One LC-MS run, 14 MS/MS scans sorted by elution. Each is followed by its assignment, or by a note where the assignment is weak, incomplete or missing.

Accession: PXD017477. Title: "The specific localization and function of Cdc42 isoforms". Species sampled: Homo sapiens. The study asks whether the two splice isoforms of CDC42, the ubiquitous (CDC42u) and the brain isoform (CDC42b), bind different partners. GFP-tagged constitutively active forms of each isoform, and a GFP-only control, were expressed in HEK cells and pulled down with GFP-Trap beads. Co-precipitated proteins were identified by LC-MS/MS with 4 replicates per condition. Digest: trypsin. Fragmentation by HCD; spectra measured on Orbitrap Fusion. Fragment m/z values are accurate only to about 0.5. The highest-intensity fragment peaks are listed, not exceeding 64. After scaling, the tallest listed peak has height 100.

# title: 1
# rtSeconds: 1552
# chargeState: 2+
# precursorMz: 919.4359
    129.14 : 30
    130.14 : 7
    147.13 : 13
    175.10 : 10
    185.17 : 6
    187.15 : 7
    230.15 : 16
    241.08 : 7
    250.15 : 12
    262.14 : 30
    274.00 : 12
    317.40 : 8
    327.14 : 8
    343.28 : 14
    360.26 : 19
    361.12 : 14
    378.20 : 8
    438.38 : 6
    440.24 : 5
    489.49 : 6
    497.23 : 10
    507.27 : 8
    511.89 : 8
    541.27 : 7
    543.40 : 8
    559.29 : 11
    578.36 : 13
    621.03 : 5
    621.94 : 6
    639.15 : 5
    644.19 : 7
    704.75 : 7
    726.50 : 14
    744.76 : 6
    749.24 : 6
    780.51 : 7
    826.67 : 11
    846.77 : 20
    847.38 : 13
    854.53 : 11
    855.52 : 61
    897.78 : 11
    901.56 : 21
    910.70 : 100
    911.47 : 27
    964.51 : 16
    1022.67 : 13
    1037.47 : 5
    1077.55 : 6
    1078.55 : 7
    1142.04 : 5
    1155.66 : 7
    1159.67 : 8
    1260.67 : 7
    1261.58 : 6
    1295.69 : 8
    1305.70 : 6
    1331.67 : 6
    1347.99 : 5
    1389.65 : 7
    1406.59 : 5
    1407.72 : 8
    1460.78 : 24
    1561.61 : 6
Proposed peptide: EGSASTEVLRTEAEQCK (prob. 0.90)
Protein match: U5 small nuclear ribonucleoprotein 200 kDa helicase (SNRNP200, O75643)
What each peak is:
910.70	precursor-H2O++
129.14	y1-H2O
1460.78	b14
360.26	y3-H2O
964.51	y8
578.36	y5
147.13	y1
250.15	y2
274.00	b3
826.67	y15++
507.27	y4
327.14	b4-H2O
1159.67	y10-NH3
378.20	y3
187.15	b2
1389.65	y12-NH3
644.19	b7-H2O
1260.67	b12
1077.55	y9
1305.70	y11
1261.58	b12 13C
1331.67	b13
1406.59	y12

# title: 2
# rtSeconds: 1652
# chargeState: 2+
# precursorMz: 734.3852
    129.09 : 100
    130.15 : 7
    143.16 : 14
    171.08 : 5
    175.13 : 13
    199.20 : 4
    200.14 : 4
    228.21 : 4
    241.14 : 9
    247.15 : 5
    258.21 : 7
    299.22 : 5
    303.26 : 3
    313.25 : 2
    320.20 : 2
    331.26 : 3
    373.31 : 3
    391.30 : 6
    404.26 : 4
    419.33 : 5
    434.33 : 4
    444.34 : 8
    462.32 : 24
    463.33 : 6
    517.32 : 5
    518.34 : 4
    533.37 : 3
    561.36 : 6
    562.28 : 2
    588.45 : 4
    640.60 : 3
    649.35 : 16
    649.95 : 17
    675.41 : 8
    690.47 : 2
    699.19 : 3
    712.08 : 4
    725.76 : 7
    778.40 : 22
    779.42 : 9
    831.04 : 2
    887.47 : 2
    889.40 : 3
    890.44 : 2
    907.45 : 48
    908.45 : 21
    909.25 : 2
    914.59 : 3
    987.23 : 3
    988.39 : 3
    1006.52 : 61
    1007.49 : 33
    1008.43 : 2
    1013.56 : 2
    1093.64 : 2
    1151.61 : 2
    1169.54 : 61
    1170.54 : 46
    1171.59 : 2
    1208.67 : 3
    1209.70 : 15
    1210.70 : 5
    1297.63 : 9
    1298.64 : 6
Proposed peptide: AVKYVECSALTQR (prob. 0.90)
Protein match: Isoform 1 of Cell division control protein 42 homolog (CDC42, P60953-1)
What each peak is:
1169.54	y10
1006.52	y9
907.45	y8
1170.54	y10 13C
1007.49	y9 13C
462.32	b4
778.40	y7
908.45	y8 13C
649.35	y11++
143.16	a2
175.13	y1
1297.63	y11
779.42	y7 13C
675.41	y6
444.34	b4-H2O
561.36	b5
1298.64	y11 13C
463.33	b4 13C
299.22	b3
171.08	b2
517.32	y4
404.26	y3
588.45	y5
434.33	a4
889.40	y8-H2O
303.26	y2
533.37	a5
1151.61	y10-H2O
690.47	b6
562.28	b5 13C

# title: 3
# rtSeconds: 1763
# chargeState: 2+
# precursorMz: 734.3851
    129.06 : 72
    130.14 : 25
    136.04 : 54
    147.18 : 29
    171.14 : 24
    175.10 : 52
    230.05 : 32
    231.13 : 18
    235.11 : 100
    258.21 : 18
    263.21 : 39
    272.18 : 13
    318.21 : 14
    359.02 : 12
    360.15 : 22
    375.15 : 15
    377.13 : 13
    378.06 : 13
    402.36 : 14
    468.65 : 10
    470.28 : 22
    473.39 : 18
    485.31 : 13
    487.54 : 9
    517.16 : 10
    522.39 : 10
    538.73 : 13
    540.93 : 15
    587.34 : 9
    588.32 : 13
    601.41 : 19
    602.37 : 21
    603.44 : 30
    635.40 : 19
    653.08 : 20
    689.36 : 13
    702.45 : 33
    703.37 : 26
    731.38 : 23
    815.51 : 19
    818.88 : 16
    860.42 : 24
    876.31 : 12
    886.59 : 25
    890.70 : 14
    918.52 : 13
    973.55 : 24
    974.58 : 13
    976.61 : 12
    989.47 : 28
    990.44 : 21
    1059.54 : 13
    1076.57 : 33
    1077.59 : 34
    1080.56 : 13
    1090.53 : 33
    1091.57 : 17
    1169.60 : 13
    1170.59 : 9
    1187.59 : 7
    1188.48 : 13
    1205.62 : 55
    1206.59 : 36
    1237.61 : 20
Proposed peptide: YVECSALTQRGLK (prob. 0.90)
Protein match: Isoform 1 of Cell division control protein 42 homolog (CDC42, P60953-1)
What each peak is:
235.11	a2
129.06	y1-H2O
1205.62	y11
263.21	b2
1206.59	y11 13C
702.45	y6
1076.57	y10
603.44	y11++
147.18	y1
886.59	y8
973.55	y9
815.51	y7
601.41	y5
473.39	y4
1059.54	y10-NH3
974.58	y9 13C
487.54	y9++
1187.59	y11-H2O

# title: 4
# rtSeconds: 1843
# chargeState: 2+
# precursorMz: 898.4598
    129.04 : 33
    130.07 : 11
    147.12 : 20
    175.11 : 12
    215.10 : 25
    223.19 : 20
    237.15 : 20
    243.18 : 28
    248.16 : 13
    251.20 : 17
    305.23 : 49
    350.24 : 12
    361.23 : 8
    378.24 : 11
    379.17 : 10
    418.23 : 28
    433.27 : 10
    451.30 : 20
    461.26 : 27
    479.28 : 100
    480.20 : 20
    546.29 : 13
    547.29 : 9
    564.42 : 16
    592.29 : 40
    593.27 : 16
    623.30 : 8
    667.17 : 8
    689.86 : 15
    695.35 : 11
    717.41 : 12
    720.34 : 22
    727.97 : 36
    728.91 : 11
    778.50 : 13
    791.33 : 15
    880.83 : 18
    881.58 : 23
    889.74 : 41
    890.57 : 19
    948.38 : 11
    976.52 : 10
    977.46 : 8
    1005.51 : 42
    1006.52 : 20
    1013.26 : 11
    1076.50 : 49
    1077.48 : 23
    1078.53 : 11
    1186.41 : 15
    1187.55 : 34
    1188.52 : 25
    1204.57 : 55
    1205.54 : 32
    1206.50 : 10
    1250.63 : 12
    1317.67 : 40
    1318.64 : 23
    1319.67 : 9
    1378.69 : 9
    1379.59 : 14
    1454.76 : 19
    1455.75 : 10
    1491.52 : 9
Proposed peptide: EIVHIQAGQCGNQIGTK (prob. 0.90)
Protein match: Tubulin beta-6 chain (TUBB6, Q9BUF5)
What each peak is:
479.28	b4
1204.57	y12
305.23	y3
1076.50	y11
1005.51	y10
889.74	precursor-H2O++
592.29	b5
1317.67	y13
727.97	y14++
1187.55	y12-NH3
129.04	y1-H2O
1205.54	y12 13C
243.18	b2
418.23	y4
461.26	b4-H2O
1188.52	y12-NH3 13C
215.10	a2
1318.64	y13 13C
1077.48	y11 13C
720.34	b6
451.30	a4
1006.52	y10 13C
147.12	y1
480.20	b4 13C
1454.76	y14
593.27	b5 13C
564.42	a5
791.33	b7
689.86	b13++
546.29	y5
248.16	y2
717.41	y7
1250.63	b12
948.38	y9
1455.75	y14 13C
976.52	b9
1378.69	b13
977.46	b9 13C

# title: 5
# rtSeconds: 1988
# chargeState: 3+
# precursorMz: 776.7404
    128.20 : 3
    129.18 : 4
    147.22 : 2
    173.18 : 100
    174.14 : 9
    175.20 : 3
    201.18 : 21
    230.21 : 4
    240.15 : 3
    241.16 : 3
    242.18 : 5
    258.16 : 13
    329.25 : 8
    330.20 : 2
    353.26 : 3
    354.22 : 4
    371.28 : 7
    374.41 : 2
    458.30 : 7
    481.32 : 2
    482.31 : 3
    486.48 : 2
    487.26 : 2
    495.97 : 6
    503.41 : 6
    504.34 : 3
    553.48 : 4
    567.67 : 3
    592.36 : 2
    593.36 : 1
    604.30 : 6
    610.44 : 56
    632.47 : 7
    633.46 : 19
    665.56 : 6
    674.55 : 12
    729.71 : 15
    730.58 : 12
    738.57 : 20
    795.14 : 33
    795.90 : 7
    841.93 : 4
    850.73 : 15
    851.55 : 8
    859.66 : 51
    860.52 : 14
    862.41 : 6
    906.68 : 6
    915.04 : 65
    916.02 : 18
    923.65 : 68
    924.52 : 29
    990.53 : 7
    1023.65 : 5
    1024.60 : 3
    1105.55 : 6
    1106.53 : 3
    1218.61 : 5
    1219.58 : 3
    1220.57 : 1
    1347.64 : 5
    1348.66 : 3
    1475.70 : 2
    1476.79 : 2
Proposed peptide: GPKVDINAPDVDVRGPDWHLK (prob. 0.70); alternatively GPKVDIDVPDVNVQGPDWHLK (prob. 0.05)
Another sequence also explains some of the peaks.
What each peak is (best match):
610.44	b6
859.66	y15++
242.18	y2-H2O
1023.65	y18++
129.18	y1-H2O
592.36	b6-H2O
147.22	y1

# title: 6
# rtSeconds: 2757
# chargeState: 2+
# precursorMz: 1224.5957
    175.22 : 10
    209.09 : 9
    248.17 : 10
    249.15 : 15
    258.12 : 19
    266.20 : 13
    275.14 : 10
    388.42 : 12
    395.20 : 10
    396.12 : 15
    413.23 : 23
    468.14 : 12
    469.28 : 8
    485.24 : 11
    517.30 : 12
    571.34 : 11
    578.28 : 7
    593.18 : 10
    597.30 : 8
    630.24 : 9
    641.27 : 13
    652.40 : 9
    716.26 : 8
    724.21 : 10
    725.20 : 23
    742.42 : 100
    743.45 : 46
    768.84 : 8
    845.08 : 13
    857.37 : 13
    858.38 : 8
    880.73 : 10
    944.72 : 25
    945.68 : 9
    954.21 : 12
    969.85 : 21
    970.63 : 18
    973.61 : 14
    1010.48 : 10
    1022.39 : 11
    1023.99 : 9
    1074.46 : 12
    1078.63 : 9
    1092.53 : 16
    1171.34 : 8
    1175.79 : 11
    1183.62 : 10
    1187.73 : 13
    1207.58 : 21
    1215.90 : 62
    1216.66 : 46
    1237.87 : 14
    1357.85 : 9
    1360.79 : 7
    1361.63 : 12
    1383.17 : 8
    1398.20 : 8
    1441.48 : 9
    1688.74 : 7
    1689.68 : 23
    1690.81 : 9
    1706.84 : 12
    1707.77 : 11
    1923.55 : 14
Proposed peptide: QHFISFDTDRSGTVDPQELQK (prob. 0.90)
Monoisotopic mass: 2447.1717 Da; Protein match: Sorcin (SRI, P30626)
What each peak is:
742.42	y6
1215.90	precursor-H2O++
743.45	y6 13C
1689.68	b15-NH3
413.23	b3
258.12	y2-NH3
396.12	b3-NH3
249.15	b2-NH3
266.20	b2
845.08	y15++ or b15-H2O++
857.37	y7 or b7-H2O
1074.46	b9-NH3
1706.84	b15
517.30	y4
388.42	y3
1707.77	b15 13C
248.17	b2-H2O
275.14	y2
1183.62	y11-H2O
395.20	b3-H2O
1357.85	y12
1690.81	b15-NH3 13C

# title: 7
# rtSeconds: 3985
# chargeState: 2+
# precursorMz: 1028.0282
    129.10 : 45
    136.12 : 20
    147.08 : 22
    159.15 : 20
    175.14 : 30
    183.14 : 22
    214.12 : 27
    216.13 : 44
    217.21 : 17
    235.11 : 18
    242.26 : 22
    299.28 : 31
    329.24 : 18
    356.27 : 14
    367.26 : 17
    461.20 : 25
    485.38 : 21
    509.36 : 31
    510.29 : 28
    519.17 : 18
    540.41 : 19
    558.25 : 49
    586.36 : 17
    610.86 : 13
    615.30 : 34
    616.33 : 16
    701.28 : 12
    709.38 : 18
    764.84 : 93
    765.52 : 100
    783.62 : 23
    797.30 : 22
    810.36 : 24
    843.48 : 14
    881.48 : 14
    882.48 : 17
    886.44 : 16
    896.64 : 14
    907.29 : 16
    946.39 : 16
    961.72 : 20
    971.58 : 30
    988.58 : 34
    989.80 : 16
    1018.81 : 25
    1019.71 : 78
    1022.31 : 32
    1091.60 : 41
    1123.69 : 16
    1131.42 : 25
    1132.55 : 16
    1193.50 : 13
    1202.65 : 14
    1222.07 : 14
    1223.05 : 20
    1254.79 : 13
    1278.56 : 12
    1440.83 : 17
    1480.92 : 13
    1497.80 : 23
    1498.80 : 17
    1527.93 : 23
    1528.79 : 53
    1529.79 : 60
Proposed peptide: QIGIDPPRGVLMYGPPGCGK (prob. 0.90)
Protein match: 26S proteasome regulatory subunit 6B (PSMC4, P43686)
What each peak is:
764.84	y15++
1529.79	y15 13C
1528.79	y15
558.25	y6
129.10	y1-H2O
615.30	y7
1022.31	y10
299.28	b3
509.36	b5-H2O
214.12	a2
461.20	y5
1497.80	b14
147.08	y1
242.26	b2
136.12	imm Y
1440.83	b13
1498.80	b14 13C
616.33	y7 13C

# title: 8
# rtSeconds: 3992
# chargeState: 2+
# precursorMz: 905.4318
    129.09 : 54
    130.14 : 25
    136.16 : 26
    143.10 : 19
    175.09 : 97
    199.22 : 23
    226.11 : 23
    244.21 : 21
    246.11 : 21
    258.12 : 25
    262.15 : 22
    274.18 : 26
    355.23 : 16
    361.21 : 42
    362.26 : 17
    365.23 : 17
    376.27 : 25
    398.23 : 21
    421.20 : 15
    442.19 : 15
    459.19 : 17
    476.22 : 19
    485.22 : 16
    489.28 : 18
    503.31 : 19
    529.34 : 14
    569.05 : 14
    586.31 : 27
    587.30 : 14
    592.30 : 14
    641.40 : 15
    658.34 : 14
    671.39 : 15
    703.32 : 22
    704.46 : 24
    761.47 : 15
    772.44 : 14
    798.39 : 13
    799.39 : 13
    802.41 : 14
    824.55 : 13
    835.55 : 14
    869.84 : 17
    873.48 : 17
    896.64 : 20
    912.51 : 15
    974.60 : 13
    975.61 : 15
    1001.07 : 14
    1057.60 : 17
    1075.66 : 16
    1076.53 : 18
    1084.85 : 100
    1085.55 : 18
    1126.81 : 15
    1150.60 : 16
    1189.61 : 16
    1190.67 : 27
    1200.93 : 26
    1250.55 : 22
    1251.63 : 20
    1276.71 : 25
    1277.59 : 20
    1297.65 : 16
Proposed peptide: AVCM[+15.9949]LSNTTAVAEAWAR (prob. 0.90)
Protein match: Tubulin alpha-1C chain (TUBA1C, Q9BQE3)
What each peak is:
175.09	y1
274.18	b3
1276.71	y12
703.32	y6
246.11	y2 or a3
1277.59	y12 13C
896.64	precursor-H2O++
503.31	y4
143.10	a2
873.48	y8
1189.61	y11
485.22	y4-H2O
1075.66	y10
421.20	b4
802.41	y7
974.60	y9

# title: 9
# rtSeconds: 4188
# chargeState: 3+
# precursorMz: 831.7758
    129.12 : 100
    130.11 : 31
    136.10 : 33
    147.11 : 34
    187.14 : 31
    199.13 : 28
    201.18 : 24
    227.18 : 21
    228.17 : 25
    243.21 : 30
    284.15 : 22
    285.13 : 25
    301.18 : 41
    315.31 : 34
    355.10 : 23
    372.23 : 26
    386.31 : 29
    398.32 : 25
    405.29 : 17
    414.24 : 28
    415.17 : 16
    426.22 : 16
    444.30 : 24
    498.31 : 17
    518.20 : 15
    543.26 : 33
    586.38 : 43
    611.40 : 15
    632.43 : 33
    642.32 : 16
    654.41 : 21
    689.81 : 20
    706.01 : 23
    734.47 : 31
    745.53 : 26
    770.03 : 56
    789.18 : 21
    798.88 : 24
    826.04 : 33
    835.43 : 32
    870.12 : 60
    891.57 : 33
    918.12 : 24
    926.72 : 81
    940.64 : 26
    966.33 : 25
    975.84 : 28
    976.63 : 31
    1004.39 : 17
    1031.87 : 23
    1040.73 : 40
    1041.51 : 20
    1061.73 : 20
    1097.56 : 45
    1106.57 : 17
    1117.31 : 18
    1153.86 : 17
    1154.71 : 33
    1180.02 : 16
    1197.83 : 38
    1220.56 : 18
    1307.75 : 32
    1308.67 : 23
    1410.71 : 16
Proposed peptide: VSGGLEVLAEKCPNLTHLNLSGNK (prob. 0.90)
Protein match: Acidic leucine-rich nuclear phosphoprotein 32 family member A (ANP32A, P39687)
What each peak is:
129.12	y1-H2O
926.72	y17++
870.12	y16++
770.03	y14++ or y22+++
1097.56	y20++
301.18	b4
1040.73	y19++
1197.83	y23++
147.11	y1
543.26	b6
826.04	precursor-H2O+++
632.43	y6
1307.75	y12
187.14	b2
243.21	y2-H2O
386.31	a5
414.24	b5
745.53	y7
798.88	y23+++
1308.67	y12 13C
706.01	y13++
654.41	y12++
1117.31	b22++
405.29	y4
1410.71	y13
642.32	b7 or b13++
518.20	y5

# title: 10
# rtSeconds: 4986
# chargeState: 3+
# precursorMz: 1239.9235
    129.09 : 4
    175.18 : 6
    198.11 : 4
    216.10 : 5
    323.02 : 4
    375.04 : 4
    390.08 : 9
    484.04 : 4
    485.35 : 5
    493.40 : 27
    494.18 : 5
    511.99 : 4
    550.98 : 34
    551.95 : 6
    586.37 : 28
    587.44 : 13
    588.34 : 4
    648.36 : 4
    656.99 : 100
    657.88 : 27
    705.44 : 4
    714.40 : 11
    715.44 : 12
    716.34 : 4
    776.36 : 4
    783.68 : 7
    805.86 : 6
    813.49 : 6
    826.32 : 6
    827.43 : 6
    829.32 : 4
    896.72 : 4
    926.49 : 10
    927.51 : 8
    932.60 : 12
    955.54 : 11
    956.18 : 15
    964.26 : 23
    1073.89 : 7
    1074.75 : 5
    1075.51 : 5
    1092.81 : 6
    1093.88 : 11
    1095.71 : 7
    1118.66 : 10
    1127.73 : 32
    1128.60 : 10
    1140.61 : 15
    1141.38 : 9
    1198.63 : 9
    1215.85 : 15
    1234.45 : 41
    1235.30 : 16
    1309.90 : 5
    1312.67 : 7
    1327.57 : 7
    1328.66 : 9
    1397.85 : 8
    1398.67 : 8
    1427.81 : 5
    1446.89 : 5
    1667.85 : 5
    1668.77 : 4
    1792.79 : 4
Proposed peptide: ALDRLQEVPHEGPMCDLLWSDPDDRGGWGISPR (prob. 0.90)
What each peak is:
656.99	y12++
550.98	y10++
493.40	y9++
964.26	y17++
1140.61	y30+++
1215.85	y22++
715.44	y6
1093.88	b19-H2O++ or b19-NH3++
714.40	y13++
1328.66	b12-NH3
1198.63	y11-NH3
1327.57	b12-H2O
1312.67	y12
175.18	y1
826.32	b7
1309.90	b23++
1446.89	y26++
1427.81	y13
829.32	y8
716.34	y6 13C
896.72	b16++
511.99	b9++

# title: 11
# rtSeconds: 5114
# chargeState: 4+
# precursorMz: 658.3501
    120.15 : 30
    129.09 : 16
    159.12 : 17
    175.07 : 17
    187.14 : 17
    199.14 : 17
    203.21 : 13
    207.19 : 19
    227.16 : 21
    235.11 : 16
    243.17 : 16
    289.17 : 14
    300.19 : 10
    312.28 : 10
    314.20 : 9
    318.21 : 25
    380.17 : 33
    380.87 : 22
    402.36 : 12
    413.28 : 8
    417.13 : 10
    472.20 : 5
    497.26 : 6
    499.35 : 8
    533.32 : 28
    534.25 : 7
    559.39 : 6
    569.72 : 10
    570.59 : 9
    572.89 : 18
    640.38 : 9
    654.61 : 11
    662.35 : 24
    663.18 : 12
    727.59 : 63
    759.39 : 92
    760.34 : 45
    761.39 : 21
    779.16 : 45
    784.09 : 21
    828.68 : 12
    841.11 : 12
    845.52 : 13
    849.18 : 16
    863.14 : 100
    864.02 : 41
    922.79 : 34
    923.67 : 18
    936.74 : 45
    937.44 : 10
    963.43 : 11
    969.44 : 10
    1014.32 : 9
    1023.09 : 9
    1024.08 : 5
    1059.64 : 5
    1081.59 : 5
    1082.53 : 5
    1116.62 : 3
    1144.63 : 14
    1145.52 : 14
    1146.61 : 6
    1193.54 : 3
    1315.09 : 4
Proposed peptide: ALRDAGLAVRDVSELTGFPEMLGGR (prob. 0.99)
Monoisotopic mass: 2629.3646 Da; Protein match: Bifunctional purine biosynthesis protein ATIC (ATIC, P31939)
What each peak is:
863.14	b17++
759.39	y7
727.59	b14++
936.74	b18++
760.34	y7 13C
380.17	y7++
120.15	imm F
533.32	y5
662.35	y6
784.09	b15++
175.07	y1
1145.52	y22++
289.17	y3
402.36	y4
963.43	y9
499.35	a5
413.28	b12+++
534.25	y5 13C

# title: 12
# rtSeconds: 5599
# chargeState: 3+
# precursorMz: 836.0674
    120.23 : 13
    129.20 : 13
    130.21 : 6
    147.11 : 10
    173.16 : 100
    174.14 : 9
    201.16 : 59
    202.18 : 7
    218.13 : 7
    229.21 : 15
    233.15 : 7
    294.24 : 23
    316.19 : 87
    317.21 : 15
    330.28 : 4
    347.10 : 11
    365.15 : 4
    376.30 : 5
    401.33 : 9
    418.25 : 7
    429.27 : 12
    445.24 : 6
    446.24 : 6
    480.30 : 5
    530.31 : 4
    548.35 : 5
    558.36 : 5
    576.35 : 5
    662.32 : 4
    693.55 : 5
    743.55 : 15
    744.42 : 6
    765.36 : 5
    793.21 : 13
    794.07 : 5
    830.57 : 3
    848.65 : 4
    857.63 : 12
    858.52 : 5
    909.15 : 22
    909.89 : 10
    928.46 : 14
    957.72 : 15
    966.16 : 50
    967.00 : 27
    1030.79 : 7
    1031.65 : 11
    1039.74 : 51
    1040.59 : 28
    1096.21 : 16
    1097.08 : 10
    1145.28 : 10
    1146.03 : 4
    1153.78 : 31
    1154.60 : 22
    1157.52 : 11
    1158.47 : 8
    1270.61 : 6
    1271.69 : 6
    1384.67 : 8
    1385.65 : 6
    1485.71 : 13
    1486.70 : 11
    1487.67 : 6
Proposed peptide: SLDLFNCEVTNLNDYRESVFK (prob. 0.90)
Protein match: Acidic leucine-rich nuclear phosphoprotein 32 family member B (ANP32B, Q92688)
What each peak is:
173.16	a2
316.19	b3
201.16	b2
1039.74	y17++
966.16	y16++
1153.78	y19++
294.24	y2
909.15	y15++
1096.21	y18++
743.55	y12++
928.46	y7
120.23	imm F
793.21	y13++ or b7
1485.71	y12
129.20	y1-H2O
429.27	b4
857.63	y14++
1157.52	y9
1486.70	y12 13C
147.11	y1
401.33	a4
1158.47	y9 13C
1384.67	y11
1385.65	y11 13C
1270.61	y10
548.35	a5
576.35	b5
480.30	y4
376.30	y3-NH3
558.36	b5-H2O
662.32	a6

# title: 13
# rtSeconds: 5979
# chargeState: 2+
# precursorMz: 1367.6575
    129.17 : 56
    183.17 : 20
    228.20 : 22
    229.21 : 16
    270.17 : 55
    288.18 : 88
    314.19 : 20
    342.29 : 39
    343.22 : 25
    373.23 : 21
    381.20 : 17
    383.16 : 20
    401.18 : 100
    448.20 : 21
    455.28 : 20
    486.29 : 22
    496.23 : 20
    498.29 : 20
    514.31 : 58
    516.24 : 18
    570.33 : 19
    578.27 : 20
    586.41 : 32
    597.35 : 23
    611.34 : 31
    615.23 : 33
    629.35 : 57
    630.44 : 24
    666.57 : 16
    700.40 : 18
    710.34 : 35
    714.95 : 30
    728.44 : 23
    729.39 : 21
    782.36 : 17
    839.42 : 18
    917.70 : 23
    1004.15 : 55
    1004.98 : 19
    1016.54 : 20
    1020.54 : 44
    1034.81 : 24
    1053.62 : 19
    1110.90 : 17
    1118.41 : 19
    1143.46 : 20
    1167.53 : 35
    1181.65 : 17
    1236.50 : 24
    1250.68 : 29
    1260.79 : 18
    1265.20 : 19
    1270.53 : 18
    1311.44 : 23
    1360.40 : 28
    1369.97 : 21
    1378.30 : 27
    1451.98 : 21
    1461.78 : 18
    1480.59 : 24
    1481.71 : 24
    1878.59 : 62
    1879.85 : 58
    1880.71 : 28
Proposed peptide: SSILLDVKPWDDETDMAQLEACVR (prob. 0.90)
Protein match: Elongation factor 1-delta (EEF1D, P29692)
What each peak is:
401.18	b4
288.18	b3
1878.59	y16
514.31	b5
629.35	b6
1004.15	y17++
270.17	b3-H2O
1020.54	y9
1167.53	y20++
710.34	b7-H2O
611.34	b6-H2O
1236.50	y11
1480.59	y13
630.44	b6 13C
728.44	b7
486.29	a5
448.20	y4
373.23	a4
496.23	b5-H2O
383.16	b4-H2O
1053.62	y18++
1118.41	y10-NH3
700.40	a7
839.42	b8-NH3
1110.90	y19++

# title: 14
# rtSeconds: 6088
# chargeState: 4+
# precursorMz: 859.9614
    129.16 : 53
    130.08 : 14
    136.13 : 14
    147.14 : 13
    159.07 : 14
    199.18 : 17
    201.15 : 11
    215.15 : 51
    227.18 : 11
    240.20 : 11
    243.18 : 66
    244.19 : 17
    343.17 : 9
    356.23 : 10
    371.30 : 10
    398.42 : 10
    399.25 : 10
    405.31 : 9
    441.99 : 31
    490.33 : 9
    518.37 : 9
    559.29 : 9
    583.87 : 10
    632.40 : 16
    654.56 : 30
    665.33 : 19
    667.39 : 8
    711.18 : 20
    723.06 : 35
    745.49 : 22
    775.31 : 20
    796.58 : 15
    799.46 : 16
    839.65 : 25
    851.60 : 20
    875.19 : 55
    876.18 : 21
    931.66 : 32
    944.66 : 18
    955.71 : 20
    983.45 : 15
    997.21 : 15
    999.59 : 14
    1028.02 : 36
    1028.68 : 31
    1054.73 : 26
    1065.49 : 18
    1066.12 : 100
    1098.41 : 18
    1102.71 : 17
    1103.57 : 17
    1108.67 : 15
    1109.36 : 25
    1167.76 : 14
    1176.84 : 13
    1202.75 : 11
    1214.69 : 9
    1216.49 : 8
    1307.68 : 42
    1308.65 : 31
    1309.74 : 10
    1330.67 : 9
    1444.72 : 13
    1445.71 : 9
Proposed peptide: LELSENRIFGGLDMLAEKLPNLTHLNLSGNK (prob. 0.99)
Monoisotopic mass: 3435.8184 Da; Protein match: Acidic leucine-rich nuclear phosphoprotein 32 family member B (ANP32B, Q92688)
What each peak is:
243.18	b2
875.19	y16++
129.16	y1-H2O
215.15	a2
1307.68	y12
1028.02	y28+++
723.06	b13++
931.66	y17++
1308.65	y12 13C
441.99	y8++
654.56	y12++
1054.73	y19++
839.65	y15++
745.49	y7
955.71	b8
711.18	y13++ or b19+++
665.33	y18+++ or b12++
1065.49	b19++
1102.71	b9
632.40	y6
983.45	y9
997.21	y18++
147.14	y1
1444.72	b13
356.23	b3
583.87	y16+++
1445.71	b13 13C
518.37	y5
405.31	y4
1216.49	b11